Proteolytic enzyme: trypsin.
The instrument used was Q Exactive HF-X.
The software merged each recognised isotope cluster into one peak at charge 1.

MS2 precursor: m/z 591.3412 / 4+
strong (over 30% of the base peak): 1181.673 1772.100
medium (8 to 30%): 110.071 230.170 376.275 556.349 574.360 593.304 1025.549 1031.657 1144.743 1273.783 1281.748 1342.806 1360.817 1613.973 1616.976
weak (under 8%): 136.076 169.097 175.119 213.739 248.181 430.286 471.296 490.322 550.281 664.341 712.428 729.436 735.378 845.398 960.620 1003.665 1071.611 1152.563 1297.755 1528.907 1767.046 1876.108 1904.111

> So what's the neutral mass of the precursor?
That works out to 2361.336 Da: (m/z − 1.00728) × 4.

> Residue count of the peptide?
A total of 21 residues.

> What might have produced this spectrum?
* [TMT6plex]-VRPLPPAAIESPAVAAPAYSR	99%

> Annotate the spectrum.
175.12 y1; 593.30 y5; 664.34 y6; 735.38 y7; 960.62 b7; 1031.66 b8; 1144.74 b9; 1273.78 b10; 1360.82 b11; 729.44 b12^2; 1528.91 b13; 1342.81 b11-H2O; 1003.67 a8; 1181.67 parent^2; 136.08 immonium Y; 230.17 whole tag